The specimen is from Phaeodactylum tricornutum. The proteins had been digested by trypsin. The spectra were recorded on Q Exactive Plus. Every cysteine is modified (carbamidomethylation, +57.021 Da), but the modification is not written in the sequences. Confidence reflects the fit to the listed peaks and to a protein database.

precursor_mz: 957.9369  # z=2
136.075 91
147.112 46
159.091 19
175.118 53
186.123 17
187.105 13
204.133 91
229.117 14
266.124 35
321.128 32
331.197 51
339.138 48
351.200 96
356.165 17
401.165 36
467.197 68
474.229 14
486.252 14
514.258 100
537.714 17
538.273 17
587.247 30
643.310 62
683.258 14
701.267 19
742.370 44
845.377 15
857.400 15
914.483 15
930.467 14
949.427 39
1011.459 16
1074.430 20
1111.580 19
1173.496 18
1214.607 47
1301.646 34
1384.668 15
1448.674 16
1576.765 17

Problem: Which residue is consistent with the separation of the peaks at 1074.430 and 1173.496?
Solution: The separation is 99.066, consistent with valine (V) at residue mass 99.068.

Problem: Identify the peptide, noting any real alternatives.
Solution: NSHQM(+15.99)SPEFVVEYFGK (very high, 99%)

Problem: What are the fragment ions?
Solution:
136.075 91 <Imm-Y>
147.112 46 <y1>
159.091 19 <n/a>
175.118 53 <n/a>
186.123 17 <y2-H2O>
187.105 13 <y2-NH3>
204.133 91 <y2>
229.117 14 <int(VE)>
266.124 35 <int(HQ)>
321.128 32 <b3-H2O>
331.197 51 <n/a>
339.138 48 <b3>
351.200 96 <y3>
356.165 17 <n/a>
401.165 36 <n/a>
467.197 68 <b4>
474.229 14 <n/a>
486.252 14 <y8-NH3^2>
514.258 100 <y4>
537.714 17 <b9^2>
538.273 17 <n/a>
587.247 30 <b10^2>
643.310 62 <y5>
683.258 14 <b6-H2O>
701.267 19 <b6>
742.370 44 <y6>
845.377 15 <n/a>
857.400 15 <y14^2>
914.483 15 <n/a>
930.467 14 <n/a>
949.427 39 <precursor-NH3^2>
1011.459 16 <n/a>
1074.430 20 <b9>
1111.580 19 <n/a>
1173.496 18 <b10>
1214.607 47 <y10>
1301.646 34 <y11>
1384.668 15 <y12-CH4SO>
1448.674 16 <y12>
1576.765 17 <y13>

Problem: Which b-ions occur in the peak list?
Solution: b3, b4, b6, b9 and b10.

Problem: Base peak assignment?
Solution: m/z 514.258 represents y4, namely the last 4 residues (YFGK), charge 1+.

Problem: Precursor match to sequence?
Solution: A theoretical m/z of 957.9382 puts the error at -1.3 ppm.

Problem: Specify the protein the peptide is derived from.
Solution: Clathrin heavy chain (CHC, B7G4Y3), residues 630 to 645.